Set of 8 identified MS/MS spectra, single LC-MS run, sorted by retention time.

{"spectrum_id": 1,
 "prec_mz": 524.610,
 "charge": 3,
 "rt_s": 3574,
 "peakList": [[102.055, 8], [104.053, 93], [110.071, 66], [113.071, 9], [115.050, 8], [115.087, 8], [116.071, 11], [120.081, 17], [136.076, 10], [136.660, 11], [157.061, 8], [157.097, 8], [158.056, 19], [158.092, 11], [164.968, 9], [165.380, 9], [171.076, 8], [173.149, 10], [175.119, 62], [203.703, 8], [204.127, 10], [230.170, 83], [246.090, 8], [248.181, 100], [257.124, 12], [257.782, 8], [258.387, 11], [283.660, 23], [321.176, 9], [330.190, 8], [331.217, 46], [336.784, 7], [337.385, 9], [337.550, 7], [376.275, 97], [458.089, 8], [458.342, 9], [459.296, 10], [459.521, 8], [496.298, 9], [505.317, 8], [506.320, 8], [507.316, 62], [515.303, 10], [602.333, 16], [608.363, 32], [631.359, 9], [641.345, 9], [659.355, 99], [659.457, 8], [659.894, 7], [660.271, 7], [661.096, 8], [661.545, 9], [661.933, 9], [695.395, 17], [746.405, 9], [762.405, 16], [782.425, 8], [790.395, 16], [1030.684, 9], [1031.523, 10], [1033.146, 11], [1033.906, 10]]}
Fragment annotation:
ion	m/z
y1 +K(tmt)	376.275
y2 +M	507.316
y3 +T	608.363
y4 +S	695.395
y5 +S	782.425
b1 +(tmt)-T	331.217
b3 +PS	515.303
b4 +S	602.333
b5 +G	659.355
b6 +M	790.395
b5-H2O	641.345
a5	631.359
a6	762.405
immonium M	104.053
intact tag	230.170
Peptide: (tmt)-TPSSGMSSTMK(tmt)
Confidence: 99%
Formula: C59[13C]8H116N14[15N]2O22S2 | Bond coverage: 9 of 10 | Stretches of unproven order: P2-S3

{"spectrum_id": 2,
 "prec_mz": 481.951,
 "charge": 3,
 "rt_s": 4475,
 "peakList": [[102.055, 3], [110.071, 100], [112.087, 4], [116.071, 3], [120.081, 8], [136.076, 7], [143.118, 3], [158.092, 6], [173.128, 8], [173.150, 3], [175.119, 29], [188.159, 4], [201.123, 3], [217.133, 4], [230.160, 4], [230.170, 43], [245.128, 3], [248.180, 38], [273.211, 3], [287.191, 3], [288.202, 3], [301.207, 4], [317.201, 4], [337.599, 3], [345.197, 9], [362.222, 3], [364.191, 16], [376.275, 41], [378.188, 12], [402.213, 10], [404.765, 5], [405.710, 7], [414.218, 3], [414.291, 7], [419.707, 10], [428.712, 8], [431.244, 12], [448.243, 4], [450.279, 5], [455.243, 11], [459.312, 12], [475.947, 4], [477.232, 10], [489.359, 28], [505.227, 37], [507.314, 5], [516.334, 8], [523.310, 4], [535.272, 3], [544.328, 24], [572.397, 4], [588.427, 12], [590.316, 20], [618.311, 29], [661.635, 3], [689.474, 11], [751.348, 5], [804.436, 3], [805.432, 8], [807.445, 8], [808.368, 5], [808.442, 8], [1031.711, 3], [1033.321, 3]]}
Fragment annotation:
ion	m/z
y1 +K(tmt)	376.275
y2 +L	489.359
y3 +V	588.427
y4 +T	689.474
b1 +(tmt)-D	345.197
b2 +C(cam)	505.227
b3 +I	618.311
b4 2+ +H	378.188
b5 2+ +T	428.712
y5-H2O 2+	404.765
b5-H2O 2+	419.707
a1	317.201
a2	477.232
a3	590.316
prec-H2O 3+	475.947
int(TV-CO)	173.128
int(TV)	201.123
immonium H	110.071
intact tag	230.170
Peptide: (tmt)-DC(cam)IHTVLK(tmt)
Confidence: 99%
Formula: C58[13C]8H112N14[15N]2O17S | Bond coverage: 7 of 7 | Stretches of unproven order: none

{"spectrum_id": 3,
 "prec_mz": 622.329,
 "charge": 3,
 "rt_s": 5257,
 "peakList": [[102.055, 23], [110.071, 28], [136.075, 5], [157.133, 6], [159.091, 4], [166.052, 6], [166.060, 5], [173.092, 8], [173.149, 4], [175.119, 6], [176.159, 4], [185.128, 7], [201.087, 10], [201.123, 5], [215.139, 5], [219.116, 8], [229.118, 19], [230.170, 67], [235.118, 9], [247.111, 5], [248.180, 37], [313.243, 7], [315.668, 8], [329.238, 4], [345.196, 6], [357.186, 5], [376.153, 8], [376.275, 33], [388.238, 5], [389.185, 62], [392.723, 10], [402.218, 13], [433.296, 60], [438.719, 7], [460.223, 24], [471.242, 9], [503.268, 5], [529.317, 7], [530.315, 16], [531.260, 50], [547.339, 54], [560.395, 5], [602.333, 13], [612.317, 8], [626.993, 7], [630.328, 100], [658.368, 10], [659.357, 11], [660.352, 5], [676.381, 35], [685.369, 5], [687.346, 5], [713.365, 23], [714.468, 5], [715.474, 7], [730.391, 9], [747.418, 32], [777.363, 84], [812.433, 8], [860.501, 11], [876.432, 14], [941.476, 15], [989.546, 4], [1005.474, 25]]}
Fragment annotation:
ion	m/z
y1 +K(tmt)	376.275
y2 +G	433.296
y3 +N	547.339
y4 +E	676.381
y5 +A	747.418
y6 +L	860.501
y7 +E	989.546
b2 +(tmt)-GD	402.218
b3 +E	531.260
b4 +V	630.328
b5 +M(ox)	777.363
b6 +V	876.432
b7 +E	1005.474
y3-NH3	530.315
y4-H2O	658.368
y4-NH3	659.357
y5-NH3	730.391
b4-H2O	612.317
b5-CH4SO	713.365
b6-CH4SO	812.433
b7-CH4SO	941.476
a3	503.268
a4	602.333
int(LA-CO)	157.133
int(AE-CO)	173.092
int(LA)	185.128
int(AE)	201.087
int(EV-CO)	201.123
int(VM(ox)-CO)	219.116
int(EV)	229.118
int(VM(ox))	247.111
int(EVM(ox))	376.153
immonium E	102.055
intact tag	230.170
Peptide: (tmt)-GDEVM(ox)VELAENGK(tmt)
Confidence: 99%
Formula: C73[13C]8H135N17[15N]2O28S | Bond coverage: 11 of 12 | Stretches of unproven order: G1-D2

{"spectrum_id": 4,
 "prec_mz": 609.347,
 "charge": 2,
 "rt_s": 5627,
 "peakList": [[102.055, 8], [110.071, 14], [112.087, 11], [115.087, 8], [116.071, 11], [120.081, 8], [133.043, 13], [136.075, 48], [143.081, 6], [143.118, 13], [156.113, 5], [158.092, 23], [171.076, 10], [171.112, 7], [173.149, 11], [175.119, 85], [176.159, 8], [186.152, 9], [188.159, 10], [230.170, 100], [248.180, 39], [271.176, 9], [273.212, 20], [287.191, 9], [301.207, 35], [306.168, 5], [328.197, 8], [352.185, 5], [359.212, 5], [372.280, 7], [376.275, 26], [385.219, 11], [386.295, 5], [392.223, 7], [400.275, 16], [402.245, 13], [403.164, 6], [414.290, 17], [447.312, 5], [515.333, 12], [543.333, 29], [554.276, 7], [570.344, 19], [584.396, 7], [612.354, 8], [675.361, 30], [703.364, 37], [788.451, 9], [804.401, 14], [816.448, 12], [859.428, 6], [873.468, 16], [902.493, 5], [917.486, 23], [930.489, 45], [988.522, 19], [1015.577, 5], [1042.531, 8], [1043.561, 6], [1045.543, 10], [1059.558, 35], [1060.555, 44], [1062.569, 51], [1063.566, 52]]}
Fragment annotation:
ion	m/z
y1 +R	175.119
y4 +GGI	402.245
b1 +(tmt)-G	287.191
b5	816.448
b6 +G	873.468
b7 +G	930.489
b8 +I	1043.561
y1-NH3	158.092
y2-NH3	271.176
y3-NH3	328.197
y4-NH3	385.219
a5	788.451
a7	902.493
a8	1015.577
immonium E	102.055
immonium R-NH3	112.087
intact tag	230.170
Peptide: (tmt)-GTLWEGGIR
Confidence: 95%
Formula: C52[13C]4H89N14[15N]O15 | Bond coverage: 5 of 8 | Stretches of unproven order: T2-E5

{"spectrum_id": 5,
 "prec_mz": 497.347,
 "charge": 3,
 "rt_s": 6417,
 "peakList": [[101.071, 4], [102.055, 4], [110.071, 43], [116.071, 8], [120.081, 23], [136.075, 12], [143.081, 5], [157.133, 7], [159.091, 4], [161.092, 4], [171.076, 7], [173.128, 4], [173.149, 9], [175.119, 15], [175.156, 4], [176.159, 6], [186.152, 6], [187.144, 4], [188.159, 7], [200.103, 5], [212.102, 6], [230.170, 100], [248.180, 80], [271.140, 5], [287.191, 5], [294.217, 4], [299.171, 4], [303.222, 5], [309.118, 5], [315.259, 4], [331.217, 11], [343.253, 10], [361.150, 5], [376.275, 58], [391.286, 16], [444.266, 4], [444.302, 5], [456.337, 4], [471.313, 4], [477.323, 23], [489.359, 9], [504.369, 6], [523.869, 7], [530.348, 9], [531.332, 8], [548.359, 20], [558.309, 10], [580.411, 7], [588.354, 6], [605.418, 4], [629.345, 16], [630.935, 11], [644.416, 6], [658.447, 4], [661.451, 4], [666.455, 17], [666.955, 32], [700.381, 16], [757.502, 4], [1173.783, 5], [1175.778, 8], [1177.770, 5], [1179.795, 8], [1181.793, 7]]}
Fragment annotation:
ion	m/z
y1 +K(tmt)	376.275
y5 2+	523.869
y6 2+ +L	580.411
b1 +(tmt)-T	331.217
b2 +L	444.302
b3 +S	531.332
b4 +L	644.416
b5 +L	757.502
a1	303.222
intact tag	230.170
Peptide: (tmt)-TLSLLK(tmt)K(tmt)
Confidence: 85%
Formula: C61[13C]12H131N12[15N]3O16 | Bond coverage: 6 of 6 | Stretches of unproven order: none

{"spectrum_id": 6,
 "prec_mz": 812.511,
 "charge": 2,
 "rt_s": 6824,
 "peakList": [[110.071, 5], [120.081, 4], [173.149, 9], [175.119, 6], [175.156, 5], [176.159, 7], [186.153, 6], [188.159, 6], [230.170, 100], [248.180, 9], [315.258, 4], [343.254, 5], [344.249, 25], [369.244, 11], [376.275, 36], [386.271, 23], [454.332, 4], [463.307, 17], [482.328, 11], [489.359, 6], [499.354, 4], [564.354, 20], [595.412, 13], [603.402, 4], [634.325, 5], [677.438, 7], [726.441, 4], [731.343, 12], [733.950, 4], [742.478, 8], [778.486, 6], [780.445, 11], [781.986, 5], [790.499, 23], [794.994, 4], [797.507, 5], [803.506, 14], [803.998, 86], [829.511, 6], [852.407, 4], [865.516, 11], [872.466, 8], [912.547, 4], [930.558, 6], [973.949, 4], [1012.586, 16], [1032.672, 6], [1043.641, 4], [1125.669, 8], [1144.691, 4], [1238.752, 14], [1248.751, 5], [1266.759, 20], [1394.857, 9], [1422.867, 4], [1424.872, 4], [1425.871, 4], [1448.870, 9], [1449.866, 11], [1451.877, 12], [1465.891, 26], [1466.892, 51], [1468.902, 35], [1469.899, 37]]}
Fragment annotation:
ion	m/z
y1 +K(tmt)	376.275
y2 +S	463.307
y3 +T	564.354
y4 +I	677.438
y5 +T	778.486
y6 +S	865.516
y7 +F	1012.586
y8 +I	1125.669
y9 +L	1238.752
b1 +(tmt)-R	386.271
b2 +L	499.354
b9	1248.751
b2-NH3	482.328
b3-NH3	595.412
b4-NH3	742.478
b5-NH3	829.511
b6-NH3	930.558
b7-NH3	1043.641
b8-NH3	1144.691
prec-H2O 2+	803.506
prec-NH3 2+	803.998
immonium F	120.081
intact tag	230.170
Peptide: (tmt)-RLIFSTITSK(tmt)
Confidence: 99%
Formula: C69[13C]8H132N16[15N]2O19 | Bond coverage: 9 of 9 | Stretches of unproven order: none

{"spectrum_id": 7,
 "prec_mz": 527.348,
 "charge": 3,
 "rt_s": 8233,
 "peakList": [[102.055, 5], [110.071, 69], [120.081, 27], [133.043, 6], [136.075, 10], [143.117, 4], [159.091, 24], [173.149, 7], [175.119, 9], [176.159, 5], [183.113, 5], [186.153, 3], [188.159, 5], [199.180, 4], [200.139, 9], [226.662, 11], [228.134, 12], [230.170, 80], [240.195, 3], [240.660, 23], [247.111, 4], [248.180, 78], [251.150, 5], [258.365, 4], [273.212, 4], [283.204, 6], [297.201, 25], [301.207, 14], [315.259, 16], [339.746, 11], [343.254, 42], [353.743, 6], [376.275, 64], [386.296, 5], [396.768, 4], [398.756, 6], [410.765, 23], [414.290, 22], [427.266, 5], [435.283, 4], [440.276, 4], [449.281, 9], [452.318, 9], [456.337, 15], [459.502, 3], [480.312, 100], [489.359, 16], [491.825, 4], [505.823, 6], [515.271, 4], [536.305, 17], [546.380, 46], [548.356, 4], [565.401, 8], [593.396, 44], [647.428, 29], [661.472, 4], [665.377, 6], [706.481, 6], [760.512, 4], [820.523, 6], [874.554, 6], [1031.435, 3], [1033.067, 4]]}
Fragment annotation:
ion	m/z
y1 +K(tmt)	376.275
y2 +L	489.359
y3 +G	546.380
y4 +T	647.428
y5 +L	760.512
y6 +N	874.554
b1 +(tmt)-I	343.254
b2 +H	480.312
b2 2+	240.660
b3 +L	593.396
b3 2+	297.201
b4 +I	706.481
b4 2+	353.743
b5 +N	820.523
b5 2+	410.765
a1	315.259
a2	452.318
a3	565.401
int(IN-CO)	200.139
int(IN)	228.134
int(HL)	251.150
immonium H	110.071
intact tag	230.170
Peptide: (tmt)-IHLINLTGLK(tmt)
Confidence: 99%
Formula: C68[13C]8H132N16[15N]2O17 | Bond coverage: 9 of 9 | Stretches of unproven order: none

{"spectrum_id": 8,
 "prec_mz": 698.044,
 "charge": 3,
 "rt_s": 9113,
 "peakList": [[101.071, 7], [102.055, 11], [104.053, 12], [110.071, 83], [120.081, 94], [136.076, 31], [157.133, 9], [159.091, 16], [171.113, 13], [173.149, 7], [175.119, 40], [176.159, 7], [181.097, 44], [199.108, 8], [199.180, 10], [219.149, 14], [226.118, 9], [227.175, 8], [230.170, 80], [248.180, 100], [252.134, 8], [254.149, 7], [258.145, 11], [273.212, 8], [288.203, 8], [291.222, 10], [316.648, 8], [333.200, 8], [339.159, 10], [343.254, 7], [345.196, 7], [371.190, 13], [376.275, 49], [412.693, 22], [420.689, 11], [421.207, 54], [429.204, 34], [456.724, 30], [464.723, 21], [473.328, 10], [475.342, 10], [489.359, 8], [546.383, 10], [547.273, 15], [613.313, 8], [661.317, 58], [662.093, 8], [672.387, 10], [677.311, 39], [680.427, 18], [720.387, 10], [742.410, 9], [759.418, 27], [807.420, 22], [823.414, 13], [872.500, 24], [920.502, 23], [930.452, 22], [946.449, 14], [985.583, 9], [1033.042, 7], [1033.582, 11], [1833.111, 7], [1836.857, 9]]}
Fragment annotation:
ion	m/z
y1 +R	175.119
y2 +L	288.203
y6	720.387
y7 +S	807.420
y8 +L	920.502
y9 +L	1033.582
b1 +(tmt)-D	345.196
b4 +M(ox)AN	677.311
b7 +PTA	946.449
b4-CH4SO	613.313
immonium M	104.053
intact tag	230.170
Peptide: (tmt)-DM(ox)ANPTALLLSAVMMLR
Confidence: 90%
Formula: C87[13C]4H159N22[15N]O26S3 | Bond coverage: 9 of 16 | Stretches of unproven order: M2-N4, P5-A7, A12-M15

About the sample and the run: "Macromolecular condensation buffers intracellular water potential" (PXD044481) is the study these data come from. The sample was sourced from Mus musculus. The sample: material: primary lung fibroblasts; tmt channels: control, hypoosmotic, hyperosmotic, low temperature, high temperature (duplicates) mixed in one run. Protein cleavage by trypsin. Precursors were fragmented using HCD; instrument: Q Exactive.